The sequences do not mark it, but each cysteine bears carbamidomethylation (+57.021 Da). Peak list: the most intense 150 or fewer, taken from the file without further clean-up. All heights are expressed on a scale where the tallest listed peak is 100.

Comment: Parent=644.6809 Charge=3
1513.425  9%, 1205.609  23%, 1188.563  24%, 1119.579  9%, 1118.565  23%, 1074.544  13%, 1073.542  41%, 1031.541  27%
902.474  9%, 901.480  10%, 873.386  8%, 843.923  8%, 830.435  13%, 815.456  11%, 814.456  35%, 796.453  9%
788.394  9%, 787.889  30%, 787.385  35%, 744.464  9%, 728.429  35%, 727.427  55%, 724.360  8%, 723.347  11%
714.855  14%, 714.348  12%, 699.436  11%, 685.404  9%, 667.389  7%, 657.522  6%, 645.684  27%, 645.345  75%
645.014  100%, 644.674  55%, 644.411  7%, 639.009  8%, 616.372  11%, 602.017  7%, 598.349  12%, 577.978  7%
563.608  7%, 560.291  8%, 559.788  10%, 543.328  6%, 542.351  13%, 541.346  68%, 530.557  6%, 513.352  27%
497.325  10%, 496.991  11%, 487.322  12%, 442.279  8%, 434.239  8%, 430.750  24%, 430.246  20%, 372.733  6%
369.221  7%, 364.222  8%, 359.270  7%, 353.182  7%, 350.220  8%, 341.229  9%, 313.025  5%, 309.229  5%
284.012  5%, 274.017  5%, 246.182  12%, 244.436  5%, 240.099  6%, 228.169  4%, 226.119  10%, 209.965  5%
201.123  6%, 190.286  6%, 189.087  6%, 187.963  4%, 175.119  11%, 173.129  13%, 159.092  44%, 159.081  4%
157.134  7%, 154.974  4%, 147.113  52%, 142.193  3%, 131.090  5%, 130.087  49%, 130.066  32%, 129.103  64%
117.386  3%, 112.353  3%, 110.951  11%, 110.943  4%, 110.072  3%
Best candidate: ALRTVWSSGDDKEQLVK - 99%
PTMs: none; Precursor error: +5.0 ppm; Explained intensity: 78%; Protein's organism: Homo sapiens; Neutral mass: 1931.021 Da
Interpreted peaks: 645.01 -> p+++ 13C; 645.35 -> p+++ 13C2; 541.35 -> b5; 129.10 -> y1-H2O; 644.67 -> p+++; 727.43 -> b6; 147.11 -> y1; 130.09 -> y1-NH3; 159.09 -> Imm-W; 1073.54 -> b10; 787.39 -> b14++; 728.43 -> b6 13C; 814.46 -> b7; 787.89 -> b14++ 13C; 513.35 -> a5; 1031.54 -> y9; 645.68 -> p+++ 13C3; 1188.56 -> b11; 1118.57 -> y10; 1205.61 -> y11; 430.25 -> y7++; 714.86 -> b13-NH3++; 173.13 -> int. TV-CO; 542.35 -> b5 13C; 1074.54 -> b10 13C; 246.18 -> y2; 487.32 -> y4; 598.35 -> y5-H2O; 714.35 -> b13-H2O++; 815.46 -> b7 13C; 699.44 -> a6; 723.35 -> b13++; 616.37 -> y5; 559.79 -> y10++; 901.48 -> b8; 341.23 -> b3; 788.39 -> b14++ 13C2; 744.46 -> y6; 796.45 -> b7-H2O; 364.22 -> b6++; 639.01 -> p-NH3+++; 843.92 -> b15++; 560.29 -> y10++ 13C; 442.28 -> b4; 157.13 -> a2; 359.27 -> y3; 372.73 -> y6++; 201.12 -> int. TV; 131.09 -> y1-NH3 13C; 228.17 -> y2-H2O

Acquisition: Sample species: Homo sapiens. The protease used was trypsin. Fragmented using HCD.